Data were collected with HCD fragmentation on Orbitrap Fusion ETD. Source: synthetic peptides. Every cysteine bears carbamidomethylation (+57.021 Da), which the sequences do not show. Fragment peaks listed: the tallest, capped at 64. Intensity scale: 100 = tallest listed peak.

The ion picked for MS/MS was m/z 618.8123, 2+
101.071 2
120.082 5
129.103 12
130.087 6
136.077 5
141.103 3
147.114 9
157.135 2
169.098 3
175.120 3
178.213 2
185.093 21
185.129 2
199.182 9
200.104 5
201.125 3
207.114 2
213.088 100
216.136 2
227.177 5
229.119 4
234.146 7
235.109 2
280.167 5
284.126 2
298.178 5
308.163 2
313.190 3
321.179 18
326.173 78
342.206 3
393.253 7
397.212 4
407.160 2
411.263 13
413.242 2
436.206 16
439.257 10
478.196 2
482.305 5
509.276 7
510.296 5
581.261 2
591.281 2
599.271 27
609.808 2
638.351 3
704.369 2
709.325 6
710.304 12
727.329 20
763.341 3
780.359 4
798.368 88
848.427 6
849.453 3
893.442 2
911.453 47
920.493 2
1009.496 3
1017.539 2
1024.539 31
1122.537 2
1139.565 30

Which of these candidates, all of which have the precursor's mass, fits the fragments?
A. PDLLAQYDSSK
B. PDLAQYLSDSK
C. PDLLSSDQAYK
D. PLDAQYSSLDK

Choice A (PDLLAQYDSSK). Counting the matched b and y ions gives 15 for A, 9 for B, 9 for C and 5 for D.

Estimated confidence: 99%
Peaks accounted for:
ion	m/z
Q immonium	101.071
y1-H2O	129.103
y1-NH3	130.087
Y immonium	136.077
y1	147.114
internal LA-CO	157.135
a2	185.093
internal LA	185.129
internal LL-CO	199.182
internal AQ	200.104
internal DL-CO	201.125
b2	213.088
y2-H2O	216.136
internal LL	227.177
internal DL	229.119
y2	234.146
a3	298.178
b3-H2O	308.163
internal LAQ	313.190
y3	321.179
b3	326.173
internal DLL	342.206
internal QYD	407.160
a4	411.263
internal DLLA	413.242
y4	436.206
b4	439.257
internal AQYD	478.196
a5	482.305
b5	510.296
y5-H2O	581.261
y5	599.271
parent-H2O^2+	609.808
b6	638.351
y6-H2O	709.325
y6-NH3	710.304
y6	727.329
y7-H2O	780.359
y7	798.368
y8-H2O	893.442
y8	911.453
y9	1024.539
y10-NH3	1122.537
y10	1139.565